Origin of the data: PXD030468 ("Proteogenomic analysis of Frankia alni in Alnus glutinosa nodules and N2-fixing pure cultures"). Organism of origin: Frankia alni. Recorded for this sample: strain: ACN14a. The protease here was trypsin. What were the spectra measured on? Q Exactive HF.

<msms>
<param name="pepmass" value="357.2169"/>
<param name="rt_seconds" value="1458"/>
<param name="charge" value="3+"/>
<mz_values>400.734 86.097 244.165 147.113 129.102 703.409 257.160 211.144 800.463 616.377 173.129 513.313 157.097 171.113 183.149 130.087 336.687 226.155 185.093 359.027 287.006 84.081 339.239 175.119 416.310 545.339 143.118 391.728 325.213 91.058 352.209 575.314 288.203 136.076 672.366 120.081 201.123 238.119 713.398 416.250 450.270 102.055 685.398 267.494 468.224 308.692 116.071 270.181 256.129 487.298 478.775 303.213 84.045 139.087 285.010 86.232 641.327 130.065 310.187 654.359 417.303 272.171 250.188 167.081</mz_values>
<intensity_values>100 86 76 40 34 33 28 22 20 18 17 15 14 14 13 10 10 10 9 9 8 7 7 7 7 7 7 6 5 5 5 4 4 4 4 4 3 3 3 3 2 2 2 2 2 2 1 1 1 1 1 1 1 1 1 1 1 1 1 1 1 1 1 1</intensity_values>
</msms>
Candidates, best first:
  LGVPSAEIRK	confident
Molecular formula: C47H84N14O14
Theoretical neutral mass: 1068.6291 Da
Intensity explained: 60%
Bond coverage: 8 of 9
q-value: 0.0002
Precursor neutral mass: 1068.629 Da
Order not shown by the fragments: E7-I8
Matched peaks: 400.734 y7^2; 86.097 immonium L/I; 147.113 y1; 129.102 y1-H2O; 703.409 y6; 800.463 y7; 616.377 y5; 157.097 GV internal; 171.113 b2; 130.087 y1-NH3; 185.093 PS internal; 84.081 immonium K-NH3; 545.339 y4; 143.118 a2; 391.728 y7-H2O^2; 352.209 y6^2; 238.119 PSA-H2O internal; 450.270 y8^2; 102.055 immonium E; 685.398 y6-H2O; 267.494 y7^3; 308.692 y5^2; 270.181 b3; 256.129 PSA internal; 478.775 y9^2; 303.213 y2; 84.045 immonium E-H2O; 654.359 PSAEIR internal; 167.081 PS-H2O internal